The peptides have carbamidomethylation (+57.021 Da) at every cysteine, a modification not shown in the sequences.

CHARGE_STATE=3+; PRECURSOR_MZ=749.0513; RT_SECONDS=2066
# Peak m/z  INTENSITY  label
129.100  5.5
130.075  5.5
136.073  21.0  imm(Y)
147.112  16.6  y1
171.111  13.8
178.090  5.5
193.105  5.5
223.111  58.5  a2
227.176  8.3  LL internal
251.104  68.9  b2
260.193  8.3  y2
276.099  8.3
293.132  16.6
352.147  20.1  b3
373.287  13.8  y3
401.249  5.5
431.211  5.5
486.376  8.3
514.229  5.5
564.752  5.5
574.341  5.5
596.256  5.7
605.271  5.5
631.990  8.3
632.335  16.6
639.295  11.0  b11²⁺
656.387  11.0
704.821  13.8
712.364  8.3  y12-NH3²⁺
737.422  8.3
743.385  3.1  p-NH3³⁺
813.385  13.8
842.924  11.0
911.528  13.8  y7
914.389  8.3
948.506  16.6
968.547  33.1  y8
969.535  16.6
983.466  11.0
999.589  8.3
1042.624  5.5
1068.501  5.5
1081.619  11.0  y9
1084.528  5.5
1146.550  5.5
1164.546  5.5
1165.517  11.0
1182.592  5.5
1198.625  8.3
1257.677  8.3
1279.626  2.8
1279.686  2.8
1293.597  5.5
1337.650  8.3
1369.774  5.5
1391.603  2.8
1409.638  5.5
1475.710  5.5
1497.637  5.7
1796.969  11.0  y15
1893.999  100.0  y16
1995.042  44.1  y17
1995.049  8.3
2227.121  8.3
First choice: SYTPISRDDELGYFDLLIK, 99%
Mods: none; Calculated mass: 2244.1314 Da; Matched intensity: 55%; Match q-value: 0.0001; Precursor neutral mass: 2244.132 Da

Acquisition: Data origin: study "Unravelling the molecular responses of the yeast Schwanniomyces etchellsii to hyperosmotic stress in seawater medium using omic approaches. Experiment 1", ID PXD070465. Sample conditions: organism: Schwanniomyces etchellsii; strain: CECT 11406; material: yeast cells. Proteolytic enzyme: trypsin. Tandem mass spectra were obtained on TripleTOF 6600+.